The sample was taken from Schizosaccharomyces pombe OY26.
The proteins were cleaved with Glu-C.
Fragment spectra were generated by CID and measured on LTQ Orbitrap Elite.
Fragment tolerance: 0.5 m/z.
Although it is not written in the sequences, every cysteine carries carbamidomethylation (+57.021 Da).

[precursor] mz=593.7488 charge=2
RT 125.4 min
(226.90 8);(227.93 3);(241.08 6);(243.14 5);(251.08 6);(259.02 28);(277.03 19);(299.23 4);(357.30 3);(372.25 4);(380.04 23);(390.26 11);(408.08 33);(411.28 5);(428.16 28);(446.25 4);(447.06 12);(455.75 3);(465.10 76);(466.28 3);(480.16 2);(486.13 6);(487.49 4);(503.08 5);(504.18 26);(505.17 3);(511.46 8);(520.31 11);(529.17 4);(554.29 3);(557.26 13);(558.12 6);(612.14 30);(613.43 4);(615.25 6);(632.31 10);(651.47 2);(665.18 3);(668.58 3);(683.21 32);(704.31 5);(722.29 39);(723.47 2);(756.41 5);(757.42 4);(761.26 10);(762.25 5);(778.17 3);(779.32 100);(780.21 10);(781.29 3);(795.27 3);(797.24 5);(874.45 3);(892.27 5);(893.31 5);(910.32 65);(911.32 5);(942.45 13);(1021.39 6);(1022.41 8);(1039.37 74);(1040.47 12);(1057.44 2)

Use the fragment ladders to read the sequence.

Precursor m/z = 593.7488, charge = 2+, neutral mass = 1185.483 Da.

Stepping through the y ions from the C-terminus, beginning from water plus a proton (19.018):
y2 277.03: +258.01 = tentatively E + E
y3 390.26: +113.23 = L/I
y4 504.18: +113.92 = N
y6 722.29: +218.11 = possibly A + F, or A + M(+15.99), or M + S
y7 779.32: +57.03 = G
y8 942.45: +163.13 = Y
y9 1057.44: +114.99 = D
Whole peptide (MH+) minus the last y ion: 129.05 = tentatively E

The b series goes from the N-terminus, and its starting value is a proton (1.007):
b? 408.08: +407.07 = residues left unassigned
b? 465.10: +57.02 = G
b? 612.14: +147.04 = F
b? 683.21: +71.07 = A
b? 797.24: +114.03 = N
b? 910.32: +113.08 = L/I
b? 1039.37: +129.05 = E
Step from the final b ion to the whole peptide (MH+ - H2O): 129.11 = E

Sequence with mass gaps: <gap 129.05>DYGFANLEE. Any L could be I.

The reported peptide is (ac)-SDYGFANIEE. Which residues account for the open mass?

129.05 Da is (ac)-S, whose residues add up to 129.043.
Total: 1185.483 Da calculated, 1185.483 Da from the precursor.

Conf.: very strong, 99%
Annotation:
| m/z | ion |
|---|---|
| 277.03 | y2 |
| 390.26 | y3 |
| 504.18 | y4 |
| 722.29 | y6 |
| 779.32 | y7 |
| 942.45 | y8 |
| 1057.44 | y9 |
| 408.08 | b3 |
| 465.10 | b4 |
| 612.14 | b5 |
| 683.21 | b6 |
| 797.24 | b7 |
| 910.32 | b8 |
| 1039.37 | b9 |
| 259.02 | y2-18 |
| 486.13 | y4-18 |
| 557.26 | y5-18 |
| 704.31 | y6-18 |
| 761.26 | y7-18 |
| 447.06 | b4-18 |
| 665.18 | b6-18 |
| 892.27 | b8-18 |
| 893.31 | b8-17 |
| 1021.39 | b9-18 |
| 1022.41 | b9-17 |
| 380.04 | a3 |
| 466.28 | b4 isotope |
| 505.17 | y4 isotope |
| 723.47 | y6 isotope |
| 911.32 | b8 isotope |
| 1040.47 | b9 isotope |